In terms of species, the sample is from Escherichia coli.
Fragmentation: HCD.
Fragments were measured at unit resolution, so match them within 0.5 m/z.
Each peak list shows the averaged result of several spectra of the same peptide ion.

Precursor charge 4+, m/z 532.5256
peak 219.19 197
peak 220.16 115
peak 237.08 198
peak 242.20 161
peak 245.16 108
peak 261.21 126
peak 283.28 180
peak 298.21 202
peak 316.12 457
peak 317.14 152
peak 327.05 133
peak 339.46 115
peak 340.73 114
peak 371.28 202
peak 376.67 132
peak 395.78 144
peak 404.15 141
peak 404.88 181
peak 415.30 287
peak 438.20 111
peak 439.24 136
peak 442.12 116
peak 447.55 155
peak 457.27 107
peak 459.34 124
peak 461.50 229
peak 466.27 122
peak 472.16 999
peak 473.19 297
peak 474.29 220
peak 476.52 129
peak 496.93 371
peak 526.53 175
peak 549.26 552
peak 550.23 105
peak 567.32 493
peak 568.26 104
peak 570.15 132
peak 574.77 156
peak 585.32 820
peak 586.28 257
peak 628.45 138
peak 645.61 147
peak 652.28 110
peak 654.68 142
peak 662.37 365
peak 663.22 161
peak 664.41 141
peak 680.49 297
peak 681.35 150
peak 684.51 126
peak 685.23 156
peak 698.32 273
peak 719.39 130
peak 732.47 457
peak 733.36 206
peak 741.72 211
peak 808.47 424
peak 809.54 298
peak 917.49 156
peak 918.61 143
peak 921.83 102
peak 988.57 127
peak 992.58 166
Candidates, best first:
#1 VHSAATIAGIAFANAFLGVC[Carbamidomethyl]H (99%)
Monoisotopic mass: 2126.0731 Da
Explained intensity: 60%
Protein: Bifunctional aldehyde-alcohol dehydrogenase AdhE (adhE, P0A9Q7)
Assigned peaks:
peak 219.19 197 (b2-18)
peak 220.16 115 (unassigned)
peak 237.08 198 (b2)
peak 242.20 161 (unassigned)
peak 245.16 108 (unassigned)
peak 261.21 126 (unassigned)
peak 283.28 180 (unassigned)
peak 298.21 202 (unassigned)
peak 316.12 457 (y2)
peak 317.14 152 (unassigned)
peak 327.05 133 (unassigned)
peak 339.46 115 (unassigned)
peak 340.73 114 (b7^2)
peak 371.28 202 (unassigned)
peak 376.67 132 (unassigned)
peak 395.78 144 (unassigned)
peak 404.15 141 (unassigned)
peak 404.88 181 (b9^2)
peak 415.30 287 (y3)
peak 438.20 111 (unassigned)
peak 439.24 136 (unassigned)
peak 442.12 116 (unassigned)
peak 447.55 155 (unassigned)
peak 457.27 107 (unassigned)
peak 459.34 124 (unassigned)
peak 461.50 229 (b10^2)
peak 466.27 122 (b5)
peak 472.16 999 (y4)
peak 473.19 297 (y4 iso1)
peak 474.29 220 (unassigned)
peak 476.52 129 (unassigned)
peak 496.93 371 (b11^2)
peak 526.53 175 (unassigned)
peak 549.26 552 (b6-18)
peak 550.23 105 (b6-18 iso1)
peak 567.32 493 (b6)
peak 568.26 104 (unassigned)
peak 570.15 132 (unassigned)
peak 574.77 156 (unassigned)
peak 585.32 820 (y5)
peak 586.28 257 (y5 iso1)
peak 628.45 138 (unassigned)
peak 645.61 147 (unassigned)
peak 652.28 110 (unassigned)
peak 654.68 142 (unassigned)
peak 662.37 365 (b7-18 or b14^2)
peak 663.22 161 (unassigned)
peak 664.41 141 (unassigned)
peak 680.49 297 (b7)
peak 681.35 150 (b7 iso1)
peak 684.51 126 (unassigned)
peak 685.23 156 (unassigned)
peak 698.32 273 (b15^2)
peak 719.39 130 (unassigned)
peak 732.47 457 (y6)
peak 733.36 206 (y6 iso1)
peak 741.72 211 (unassigned)
peak 808.47 424 (b9)
peak 809.54 298 (unassigned)
peak 917.49 156 (y8)
peak 918.61 143 (unassigned)
peak 921.83 102 (unassigned)
peak 988.57 127 (y9)
peak 992.58 166 (b11)